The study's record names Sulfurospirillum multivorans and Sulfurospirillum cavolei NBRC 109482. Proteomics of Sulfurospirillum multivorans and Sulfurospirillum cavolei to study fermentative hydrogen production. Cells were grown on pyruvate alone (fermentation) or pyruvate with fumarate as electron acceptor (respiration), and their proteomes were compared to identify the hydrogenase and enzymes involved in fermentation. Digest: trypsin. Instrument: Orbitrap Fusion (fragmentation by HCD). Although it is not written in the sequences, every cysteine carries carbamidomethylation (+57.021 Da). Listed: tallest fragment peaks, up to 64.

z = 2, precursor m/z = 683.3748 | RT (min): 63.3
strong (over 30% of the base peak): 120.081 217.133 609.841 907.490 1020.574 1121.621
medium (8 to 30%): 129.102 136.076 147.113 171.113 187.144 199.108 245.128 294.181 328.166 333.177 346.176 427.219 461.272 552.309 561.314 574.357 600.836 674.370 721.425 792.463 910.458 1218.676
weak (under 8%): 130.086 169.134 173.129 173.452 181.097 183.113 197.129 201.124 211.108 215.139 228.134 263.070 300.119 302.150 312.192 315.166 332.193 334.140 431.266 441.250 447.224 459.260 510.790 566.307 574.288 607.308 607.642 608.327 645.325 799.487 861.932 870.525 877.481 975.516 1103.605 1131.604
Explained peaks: 120.081: immonium F, 129.102: y1-H2O, 130.086: y1-NH3, 147.113: y1, 171.113: PT-CO internal, 181.097: PT-H2O internal, 187.144: TL-CO internal, 197.129: TL-H2O internal, 199.108: PT internal, 215.139: TL internal, 217.133: a2, 245.128: b2, 294.181: PTL-H2O internal, 312.192: PTL internal, 315.166: y3-H2O, 328.166: b3-H2O, 333.177: y3, 334.140: DAF internal, 346.176: b3, 427.219: PTLD internal, 431.266: a4, 441.250: b4-H2O, 447.224: LDAF internal, 459.260: b4, 461.272: y4, 510.790: y9++, 552.309: y10-H2O++, 561.314: y10++, 574.288: b5, 574.357: y5, 600.836: y11-H2O++, 609.841: y11++, 645.325: b6, 674.370: p-H2O++, 721.425: y6, 792.463: y7, 907.490: y8, 1020.574: y9, 1103.605: y10-H2O, 1121.621: y10, 1218.676: y11
Candidate: FPTLDAFLKGEK
Posterior probability: 0.99
PTMs: none; Formula: C65H100N14O18; Backbone bonds with an ion: 10 of 11; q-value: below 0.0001; Protein: Cytochrome C (SMUL_3262, A0AA86ARJ9); Protein's organism: Sulfurospirillum multivorans; Measured neutral mass: 1364.735 Da